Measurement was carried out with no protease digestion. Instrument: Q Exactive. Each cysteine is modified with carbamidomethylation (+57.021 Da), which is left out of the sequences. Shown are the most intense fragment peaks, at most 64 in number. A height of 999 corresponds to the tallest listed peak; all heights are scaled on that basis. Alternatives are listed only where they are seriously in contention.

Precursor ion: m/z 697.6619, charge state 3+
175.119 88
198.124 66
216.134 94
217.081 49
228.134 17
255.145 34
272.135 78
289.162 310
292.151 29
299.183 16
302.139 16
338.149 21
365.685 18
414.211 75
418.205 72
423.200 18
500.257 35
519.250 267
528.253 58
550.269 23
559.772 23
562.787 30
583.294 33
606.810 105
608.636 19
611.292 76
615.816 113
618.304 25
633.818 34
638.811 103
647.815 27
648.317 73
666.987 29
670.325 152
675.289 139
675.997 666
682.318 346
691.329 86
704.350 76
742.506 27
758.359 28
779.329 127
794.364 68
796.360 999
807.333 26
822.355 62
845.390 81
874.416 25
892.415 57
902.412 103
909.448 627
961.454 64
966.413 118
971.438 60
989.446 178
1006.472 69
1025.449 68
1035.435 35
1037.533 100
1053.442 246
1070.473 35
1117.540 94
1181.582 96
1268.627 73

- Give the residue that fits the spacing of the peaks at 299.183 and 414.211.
  The gap is 115.028, which matches aspartate (D), residue mass 115.027.

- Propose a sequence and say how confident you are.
  AARDNM(ox)FSGSKINYTEDR [90%]

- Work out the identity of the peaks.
  175.119 (y1), 272.135 (y2-H2O), 299.183 (b3), 338.149 (b6(2+)), 414.211 (b4), 500.257 (a5), 528.253 (b5), 611.292 (b6-CH4SO), 638.811 (b12-H2O(2+)), 647.815 (b12(2+)), 675.289 (b6), 758.359 (b7-CH4SO), 779.329 (y6-H2O), 794.364 (a7), 822.355 (b7), 845.390 (b8-CH4SO), 892.415 (y7-H2O), 902.412 (b9-CH4SO), 966.413 (b9), 989.446 (b10-CH4SO), 1025.449 (a10), 1035.435 (b10-H2O), 1053.442 (b10), 1117.540 (b11-CH4SO)

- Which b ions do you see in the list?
  b3, b4, b5, b6, b7, b9, b10 and b12.